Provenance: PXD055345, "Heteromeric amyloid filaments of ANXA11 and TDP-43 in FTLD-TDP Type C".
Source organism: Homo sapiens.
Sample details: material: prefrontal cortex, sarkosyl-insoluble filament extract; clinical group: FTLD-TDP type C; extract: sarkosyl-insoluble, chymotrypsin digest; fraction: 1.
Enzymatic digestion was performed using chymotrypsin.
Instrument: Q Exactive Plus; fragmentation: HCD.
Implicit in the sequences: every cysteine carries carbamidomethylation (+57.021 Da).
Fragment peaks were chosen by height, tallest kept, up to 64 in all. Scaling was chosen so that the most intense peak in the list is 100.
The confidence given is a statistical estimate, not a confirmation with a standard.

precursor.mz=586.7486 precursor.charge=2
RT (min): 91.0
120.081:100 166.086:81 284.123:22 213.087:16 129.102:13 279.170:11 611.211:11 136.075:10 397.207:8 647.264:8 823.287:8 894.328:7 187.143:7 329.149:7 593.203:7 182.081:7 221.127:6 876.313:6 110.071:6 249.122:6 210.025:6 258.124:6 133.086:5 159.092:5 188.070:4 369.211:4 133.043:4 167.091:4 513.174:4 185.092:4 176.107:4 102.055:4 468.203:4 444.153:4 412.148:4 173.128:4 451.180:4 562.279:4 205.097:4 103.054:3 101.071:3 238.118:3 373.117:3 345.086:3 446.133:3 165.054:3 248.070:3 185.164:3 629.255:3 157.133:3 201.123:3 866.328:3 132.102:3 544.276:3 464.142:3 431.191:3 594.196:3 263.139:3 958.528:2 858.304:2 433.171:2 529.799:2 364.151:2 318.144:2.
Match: FTDSCPDALF
Certainty: 99%
Next best: n/a
Formula: C52H73N11O18S; Monoisotopic mass: 1171.4856 Da; Precursor mass error: -2.5 ppm; Intensity explained: 67%; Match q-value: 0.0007; Organism: Homo sapiens; Measured neutral mass: 1171.483 Da
Assignments: immonium F 120.081; immonium C(cam) 133.043; y1 166.086; y1 isotope 167.091; internal-PD-CO 185.092; internal-PD 213.087; a2 221.127; internal-SC 248.070; b2 249.122; y2 279.170; internal-PDA 284.123; b3 364.151; internal-CPD 373.117; internal-PDAL 397.207; b4-H2O 433.171; internal-CPDA 444.153; b4 451.180; internal-TDSC 464.142; y5-H2O 544.276; y5 562.279; b5-H2O 593.203; b5 611.211; b7 823.287; a8 866.328; b8-H2O 876.313; b8 894.328